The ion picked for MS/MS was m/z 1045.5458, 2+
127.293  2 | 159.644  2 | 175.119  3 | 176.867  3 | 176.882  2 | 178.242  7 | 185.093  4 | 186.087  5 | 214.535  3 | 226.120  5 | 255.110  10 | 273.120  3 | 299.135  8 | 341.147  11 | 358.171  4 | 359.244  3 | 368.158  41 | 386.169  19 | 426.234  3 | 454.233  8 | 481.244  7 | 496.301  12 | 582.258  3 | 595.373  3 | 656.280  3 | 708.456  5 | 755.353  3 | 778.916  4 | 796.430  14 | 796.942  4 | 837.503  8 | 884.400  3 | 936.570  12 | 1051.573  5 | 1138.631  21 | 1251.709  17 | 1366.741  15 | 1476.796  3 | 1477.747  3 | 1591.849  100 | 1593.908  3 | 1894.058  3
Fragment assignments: 1591.849 (y14) | 368.158 (b4-H2O) | 1138.631 (y10) | 386.169 (b4) | 1251.709 (y11) | 1366.741 (y12) | 796.430 (y14++) | 496.301 (y4) | 936.570 (y8) | 341.147 (internal-PQD) | 255.110 (internal-ANS-H2O) | 299.135 (b3) | 454.233 (internal-LPQD) | 837.503 (y7) | 481.244 (b5-H2O) | 186.087 (internal-AN) | 708.456 (y6) | 226.120 (internal-PQ) | 358.171 (a4) | 185.093 (b2) | 426.234 (internal-SLPQ) | 359.244 (y3) | 1476.796 (y13-H2O) | 1477.747 (b14-H2O) | 595.373 (y5) | 273.120 (internal-ANS) | 175.119 (y1)
ID: [Acetyl]-AANSLPQDISDVELVHLAR
P(correct): 99%
Runners-up: none in contention
Modifications: acetylation on the N-terminus
Theoretical neutral mass: 2089.0804 Da
Precursor error: -1.6 ppm
Share of listed intensity explained: 87%
Backbone bonds with an ion: 14 of 18
Taxon: Caenorhabditis elegans
Observed mass: 2089.077 Da

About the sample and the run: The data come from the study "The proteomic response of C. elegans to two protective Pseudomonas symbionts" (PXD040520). Origin (species): Caenorhabditis elegans. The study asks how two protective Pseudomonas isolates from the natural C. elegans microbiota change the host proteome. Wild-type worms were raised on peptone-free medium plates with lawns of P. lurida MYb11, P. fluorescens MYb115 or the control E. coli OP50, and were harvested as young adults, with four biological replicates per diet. Sample conditions: material: whole body; genotype: wild type; treatment: Pseudomonas lurida MYb11; time: 12 h post L4 (young adult); medium: peptone-free medium plates. The proteins were cleaved with trypsin. Spectra were acquired by HCD fragmentation; the instrument was Orbitrap Fusion Lumos.